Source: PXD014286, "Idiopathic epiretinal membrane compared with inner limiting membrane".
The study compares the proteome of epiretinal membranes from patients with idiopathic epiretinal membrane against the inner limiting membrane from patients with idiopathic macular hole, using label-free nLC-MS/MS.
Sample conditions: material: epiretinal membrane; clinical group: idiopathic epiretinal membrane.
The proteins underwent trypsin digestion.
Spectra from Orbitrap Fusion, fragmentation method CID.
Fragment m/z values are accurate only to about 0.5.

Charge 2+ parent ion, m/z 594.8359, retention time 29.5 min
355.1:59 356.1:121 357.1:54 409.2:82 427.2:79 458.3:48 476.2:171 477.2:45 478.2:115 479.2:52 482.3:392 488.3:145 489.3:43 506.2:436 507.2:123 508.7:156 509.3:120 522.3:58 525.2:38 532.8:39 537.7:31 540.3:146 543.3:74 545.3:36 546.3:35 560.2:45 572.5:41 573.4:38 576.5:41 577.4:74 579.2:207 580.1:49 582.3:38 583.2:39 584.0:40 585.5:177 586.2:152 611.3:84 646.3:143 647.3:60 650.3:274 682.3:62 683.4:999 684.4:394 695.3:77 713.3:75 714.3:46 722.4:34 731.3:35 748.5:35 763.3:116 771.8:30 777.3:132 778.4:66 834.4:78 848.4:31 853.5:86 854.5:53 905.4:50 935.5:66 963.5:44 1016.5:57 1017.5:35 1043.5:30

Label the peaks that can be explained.
458.3 y4, 683.4 y6, 853.5 y8, 1016.5 y9, 508.7 y9^2+, 506.2 b5, 731.3 b7, 488.3 b5-18, 713.3 b7-18, 478.2 a5, 489.3 b5-18 isotope, 507.2 b5 isotope, 684.4 y6 isotope, 854.5 y8 isotope, 1017.5 y9 isotope

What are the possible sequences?
TAYGIPQPTIK
Certainty: 99%

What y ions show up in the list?
y4, y6, y8 and y9.